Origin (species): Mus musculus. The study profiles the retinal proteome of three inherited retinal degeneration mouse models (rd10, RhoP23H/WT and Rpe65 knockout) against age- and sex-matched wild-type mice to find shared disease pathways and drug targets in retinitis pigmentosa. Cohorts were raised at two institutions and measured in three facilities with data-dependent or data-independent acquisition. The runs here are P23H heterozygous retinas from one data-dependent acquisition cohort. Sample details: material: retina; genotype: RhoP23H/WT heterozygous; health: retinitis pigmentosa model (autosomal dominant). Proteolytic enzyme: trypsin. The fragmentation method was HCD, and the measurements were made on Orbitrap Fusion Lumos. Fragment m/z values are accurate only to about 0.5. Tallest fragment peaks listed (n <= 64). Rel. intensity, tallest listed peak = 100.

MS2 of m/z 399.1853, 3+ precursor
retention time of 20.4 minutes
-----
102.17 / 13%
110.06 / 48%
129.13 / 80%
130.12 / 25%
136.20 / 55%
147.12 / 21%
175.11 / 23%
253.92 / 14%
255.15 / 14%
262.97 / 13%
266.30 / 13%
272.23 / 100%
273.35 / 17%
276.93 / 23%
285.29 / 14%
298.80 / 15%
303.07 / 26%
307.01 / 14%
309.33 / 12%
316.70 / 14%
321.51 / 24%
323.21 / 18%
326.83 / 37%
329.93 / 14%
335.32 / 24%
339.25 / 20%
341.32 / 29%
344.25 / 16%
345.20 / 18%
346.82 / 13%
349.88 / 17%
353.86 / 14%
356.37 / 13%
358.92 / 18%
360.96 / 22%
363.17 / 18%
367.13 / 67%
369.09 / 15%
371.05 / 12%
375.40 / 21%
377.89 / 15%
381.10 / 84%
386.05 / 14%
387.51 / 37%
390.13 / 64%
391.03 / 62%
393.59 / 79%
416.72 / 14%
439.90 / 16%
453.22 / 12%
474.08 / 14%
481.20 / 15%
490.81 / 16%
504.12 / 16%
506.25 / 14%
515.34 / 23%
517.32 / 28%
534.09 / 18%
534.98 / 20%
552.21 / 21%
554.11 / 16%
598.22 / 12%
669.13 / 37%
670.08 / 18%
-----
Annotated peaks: 175.11 y1 | 272.23 y2 | 515.34 y4 | 129.13 b2 | 323.21 b4 | 481.20 b6 | 552.21 b7 | 276.93 b7++ | 341.32 b8++ | 393.59 parent-H2O+++ | 110.06 H immonium
First choice: GAHGGTAEQDPR [near certain]
Modifications: none | Chemical formula: C47H74N18O19 | Mass error: -3.1 ppm | Bond coverage: 7 of 11 | Species: Mus musculus